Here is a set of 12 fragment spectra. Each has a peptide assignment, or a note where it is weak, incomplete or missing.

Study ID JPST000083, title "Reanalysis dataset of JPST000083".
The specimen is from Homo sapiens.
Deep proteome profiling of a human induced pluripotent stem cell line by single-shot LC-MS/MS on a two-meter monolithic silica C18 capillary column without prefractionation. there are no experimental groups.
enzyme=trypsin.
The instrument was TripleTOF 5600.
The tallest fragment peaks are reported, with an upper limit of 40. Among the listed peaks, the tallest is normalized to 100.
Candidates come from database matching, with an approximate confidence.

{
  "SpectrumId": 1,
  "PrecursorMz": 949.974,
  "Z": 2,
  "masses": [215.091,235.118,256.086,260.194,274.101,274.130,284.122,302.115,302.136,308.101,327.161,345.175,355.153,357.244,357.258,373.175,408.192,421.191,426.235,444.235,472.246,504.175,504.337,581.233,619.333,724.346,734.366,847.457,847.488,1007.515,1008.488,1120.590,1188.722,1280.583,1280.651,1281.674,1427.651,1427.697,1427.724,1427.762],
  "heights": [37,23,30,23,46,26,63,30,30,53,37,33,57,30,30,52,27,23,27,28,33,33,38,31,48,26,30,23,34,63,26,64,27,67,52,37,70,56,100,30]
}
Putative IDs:
1) VDSAVFC(+57.02)LC(+57.02)LDDFPIK | near certain, 99%
Assigned peaks: 1427.651: y11, 1280.583: b11, 1120.590: y9, 284.122: b3-H2O, 373.175: b4, 619.333: y5, 274.101: internal DSA, 345.175: a4, 472.246: b5, 504.175: internal C(+57.02)LDD, 302.136: b3, 357.244: y3, 734.366: y6, 260.194: y2, 421.191: internal FC(+57.02)L, 847.457: y7

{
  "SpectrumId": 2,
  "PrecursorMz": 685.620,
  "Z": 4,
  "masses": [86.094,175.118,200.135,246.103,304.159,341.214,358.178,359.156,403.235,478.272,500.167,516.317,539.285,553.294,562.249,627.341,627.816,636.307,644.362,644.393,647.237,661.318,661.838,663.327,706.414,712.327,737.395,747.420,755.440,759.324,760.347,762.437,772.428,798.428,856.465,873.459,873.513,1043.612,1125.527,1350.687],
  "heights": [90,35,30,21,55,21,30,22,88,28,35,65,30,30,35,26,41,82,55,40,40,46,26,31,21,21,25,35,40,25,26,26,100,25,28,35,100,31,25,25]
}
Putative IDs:
1) QC(+57.02)NNFLLHNLILDTGITQQLVER | very likely, 90%
Assigned peaks: 772.428: y6, 86.094: imm L/I, 403.235: y3, 516.317: y4, 644.362: y5, 304.159: y2, 627.816: b10^2+, 647.237: b5-NH3, 562.249: b9-H2O^2+, 175.118: y1, 856.465: y7-NH3, 478.272: internal LLHN, 627.341: y5-NH3, 759.324: b6-H2O, 1350.687: b11-NH3, 341.214: internal NLI

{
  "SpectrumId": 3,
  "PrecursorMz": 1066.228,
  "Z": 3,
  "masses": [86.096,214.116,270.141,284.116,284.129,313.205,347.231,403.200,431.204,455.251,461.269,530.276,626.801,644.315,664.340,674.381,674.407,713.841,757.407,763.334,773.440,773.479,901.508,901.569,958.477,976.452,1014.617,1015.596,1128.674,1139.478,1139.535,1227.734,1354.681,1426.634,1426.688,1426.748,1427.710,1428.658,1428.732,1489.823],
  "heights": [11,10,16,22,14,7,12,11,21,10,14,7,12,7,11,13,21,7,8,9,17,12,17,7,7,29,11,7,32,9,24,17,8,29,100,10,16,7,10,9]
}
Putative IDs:
1) SSIYGRPGAC(+57.02)YVDIPADFVNLQVNVNSIK | very likely, 90%
Assigned peaks: 1426.634: b13, 976.452: b18-H2O^2+, 1139.535: b21-H2O^2+, 901.508: y8, 773.440: y7, 270.141: b3-H2O, 461.269: y4, 674.381: y6, 347.231: y3, 664.340: b6, 86.096: imm L/I, 1489.823: y13

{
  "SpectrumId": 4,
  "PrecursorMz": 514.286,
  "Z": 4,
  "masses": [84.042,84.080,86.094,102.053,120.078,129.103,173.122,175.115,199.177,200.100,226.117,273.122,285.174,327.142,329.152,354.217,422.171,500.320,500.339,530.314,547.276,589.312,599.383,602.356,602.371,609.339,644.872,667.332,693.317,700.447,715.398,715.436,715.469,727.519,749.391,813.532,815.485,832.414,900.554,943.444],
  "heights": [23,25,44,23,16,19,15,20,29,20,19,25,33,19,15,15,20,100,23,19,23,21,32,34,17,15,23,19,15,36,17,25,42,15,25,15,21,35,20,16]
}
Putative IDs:
1) LLNGPGDVETGTSITVPQKK | very likely, 90%
Assigned peaks: 500.320: y4, 86.094: imm L/I, 700.447: y6, 599.383: y5, 199.177: a2, 749.391: b8-NH3, 84.080: imm K-NH3, 900.554: y8, 129.103: y1-H2O, 667.332: b7, 354.217: internal PQK, 813.532: y7

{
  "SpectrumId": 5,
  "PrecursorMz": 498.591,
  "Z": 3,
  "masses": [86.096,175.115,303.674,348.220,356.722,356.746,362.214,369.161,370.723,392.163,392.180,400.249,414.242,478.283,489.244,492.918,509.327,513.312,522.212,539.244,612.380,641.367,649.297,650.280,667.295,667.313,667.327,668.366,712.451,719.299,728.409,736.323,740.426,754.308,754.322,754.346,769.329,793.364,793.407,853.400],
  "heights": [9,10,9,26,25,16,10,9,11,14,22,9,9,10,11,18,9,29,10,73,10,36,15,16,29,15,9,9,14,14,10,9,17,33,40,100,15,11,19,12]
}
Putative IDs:
1) RKLDQVSQFGC(+57.02)R | very likely, 90%
Assigned peaks: 539.244: y4, 754.322: y6, 641.367: b5, 513.312: b4, 667.295: y5, 492.918: precursor-NH3^3+, 650.280: y5-NH3, 853.400: y7, 370.723: b6^2+, 362.214: b6-NH3^2+, 522.212: y4-NH3, 736.323: y6-H2O, 369.161: y6-NH3^2+, 414.242: b7^2+, 86.096: imm L/I

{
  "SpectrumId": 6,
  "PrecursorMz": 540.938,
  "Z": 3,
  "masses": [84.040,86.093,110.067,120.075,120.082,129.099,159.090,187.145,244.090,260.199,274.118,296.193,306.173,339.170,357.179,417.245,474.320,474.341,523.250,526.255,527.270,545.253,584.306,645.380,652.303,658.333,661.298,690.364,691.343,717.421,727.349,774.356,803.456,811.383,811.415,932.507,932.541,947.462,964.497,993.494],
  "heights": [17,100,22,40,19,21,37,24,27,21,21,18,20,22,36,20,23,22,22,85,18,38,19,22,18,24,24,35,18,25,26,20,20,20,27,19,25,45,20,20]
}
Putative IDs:
1) MLGNEIC(+57.02)LC(+57.02)IVGNK | very likely, 90%
Assigned peaks: 690.364: y6, 658.333: b6, 417.245: y4, 803.456: y7

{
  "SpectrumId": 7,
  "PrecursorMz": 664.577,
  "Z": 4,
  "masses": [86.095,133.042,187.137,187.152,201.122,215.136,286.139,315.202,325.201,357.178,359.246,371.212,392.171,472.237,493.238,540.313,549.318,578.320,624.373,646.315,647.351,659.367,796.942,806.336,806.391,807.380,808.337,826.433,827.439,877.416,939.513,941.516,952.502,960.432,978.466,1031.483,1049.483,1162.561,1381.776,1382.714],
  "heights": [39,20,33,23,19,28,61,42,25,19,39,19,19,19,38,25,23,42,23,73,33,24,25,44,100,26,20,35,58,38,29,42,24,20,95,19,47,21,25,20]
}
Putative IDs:
1) TIYDIAWC(+57.02)QLTGALATAC(+57.02)GDDAIR | very likely, 90%
Assigned peaks: 646.315: y6, 1049.483: y10, 806.336: y7, 359.246: y3, 86.095: imm L/I, 493.238: b4, 215.136: b2, 1162.561: y11, 960.432: y9-H2O, 1031.483: y10-H2O, 371.212: internal IAW

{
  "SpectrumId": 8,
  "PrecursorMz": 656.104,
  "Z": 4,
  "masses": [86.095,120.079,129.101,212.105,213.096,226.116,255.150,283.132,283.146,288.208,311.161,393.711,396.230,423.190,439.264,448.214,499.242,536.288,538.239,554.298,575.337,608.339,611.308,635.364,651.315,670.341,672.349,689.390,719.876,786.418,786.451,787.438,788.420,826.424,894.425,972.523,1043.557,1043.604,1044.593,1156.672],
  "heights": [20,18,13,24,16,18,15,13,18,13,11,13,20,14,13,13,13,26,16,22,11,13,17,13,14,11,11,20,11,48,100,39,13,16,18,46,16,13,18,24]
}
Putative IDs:
1) GPSADGALGVSISAPGGAIASVPNWTLR | toss-up, 60%
2) another sequence or form | toss-up, 40%
Assigned peaks: 786.418: y6, 972.523: y8, 86.095: imm L/I, 226.116: internal APG, 894.425: b11-H2O, 1043.557: y9, 651.315: b8-H2O, 393.711: y6^2+, 288.208: y2, 575.337: y4, 672.349: y5-NH3

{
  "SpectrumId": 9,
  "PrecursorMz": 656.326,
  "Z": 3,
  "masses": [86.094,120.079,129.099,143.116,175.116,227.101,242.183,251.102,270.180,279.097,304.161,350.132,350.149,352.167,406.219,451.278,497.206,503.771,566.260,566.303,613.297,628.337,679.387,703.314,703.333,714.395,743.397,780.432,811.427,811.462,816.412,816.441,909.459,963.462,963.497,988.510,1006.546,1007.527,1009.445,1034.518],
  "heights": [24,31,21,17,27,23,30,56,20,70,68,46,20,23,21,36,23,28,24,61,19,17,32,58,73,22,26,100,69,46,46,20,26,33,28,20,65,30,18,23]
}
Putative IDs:
1) AVEQGGAFSNPETLDLYR | very likely, 90%
Assigned peaks: 780.432: y6, 1006.546: y8, 566.303: y4, 451.278: y3, 679.387: y5, 120.079: imm F, 503.771: y8^2+, 175.116: y1, 909.459: y7, 86.094: imm L/I, 988.510: y8-H2O, 613.297: b7, 143.116: a2

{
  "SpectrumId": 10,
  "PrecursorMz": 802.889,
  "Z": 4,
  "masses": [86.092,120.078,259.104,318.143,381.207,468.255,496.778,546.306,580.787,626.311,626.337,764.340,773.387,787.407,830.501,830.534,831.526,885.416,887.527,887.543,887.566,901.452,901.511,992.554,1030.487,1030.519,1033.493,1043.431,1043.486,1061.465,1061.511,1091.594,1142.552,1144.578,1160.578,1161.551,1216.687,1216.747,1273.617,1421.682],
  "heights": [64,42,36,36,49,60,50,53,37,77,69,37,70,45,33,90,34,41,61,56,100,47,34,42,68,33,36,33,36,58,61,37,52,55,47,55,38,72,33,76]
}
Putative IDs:
1) EESFRDPAEVLGTGAEVDYLEQFGTSSFK | very likely, 90%
Assigned peaks: 626.311: y6, 1421.682: y12, 773.387: y7, 1030.487: y9, 468.255: y4, 1061.465: b9, 381.207: y3, 901.452: y8, 120.078: imm F, 885.416: b17-H2O^2+, 764.340: b6, 1033.493: b19^2+, 1273.617: b11, 1043.431: b9-H2O

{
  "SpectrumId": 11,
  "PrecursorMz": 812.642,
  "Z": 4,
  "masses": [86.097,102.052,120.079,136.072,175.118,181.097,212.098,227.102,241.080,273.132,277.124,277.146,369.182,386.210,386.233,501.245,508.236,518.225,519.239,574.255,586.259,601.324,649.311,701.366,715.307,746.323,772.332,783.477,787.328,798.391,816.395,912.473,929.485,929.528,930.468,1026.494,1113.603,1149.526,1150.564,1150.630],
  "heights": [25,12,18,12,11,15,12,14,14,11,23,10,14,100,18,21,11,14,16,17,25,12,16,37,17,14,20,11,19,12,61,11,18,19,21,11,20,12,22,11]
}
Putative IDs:
1) SLGYDLPMVEEGEPDPEFEAILDTVDPNR | very likely, 90%
Assigned peaks: 386.210: y3, 816.395: y7, 701.366: y6, 86.097: imm L/I, 586.259: internal PMVEE, 501.245: y4, 1113.603: y10, 929.485: y8, 120.079: imm F, 574.255: internal PEFEA, 649.311: b6, 369.182: y3-NH3, 518.225: b5-H2O, 798.391: y7-H2O, 175.118: y1

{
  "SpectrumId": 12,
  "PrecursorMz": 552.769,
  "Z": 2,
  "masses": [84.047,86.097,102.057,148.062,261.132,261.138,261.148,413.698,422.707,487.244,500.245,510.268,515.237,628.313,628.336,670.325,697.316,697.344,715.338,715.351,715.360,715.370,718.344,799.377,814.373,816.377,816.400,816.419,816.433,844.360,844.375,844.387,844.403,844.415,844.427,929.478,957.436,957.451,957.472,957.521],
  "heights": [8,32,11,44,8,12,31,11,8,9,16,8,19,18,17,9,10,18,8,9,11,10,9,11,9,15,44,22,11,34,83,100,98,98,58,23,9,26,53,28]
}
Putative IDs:
1) RPC(+57.02)TLSELE | near certain, 99%
Assigned peaks: 844.403: b7, 957.472: b8, 148.062: y1, 86.097: imm L/I, 261.148: y2, 515.237: b4, 697.344: b6-H2O, 628.313: b5, 102.057: imm E, 715.360: b6, 413.698: b7-H2O^2+, 487.244: a4, 422.707: b7^2+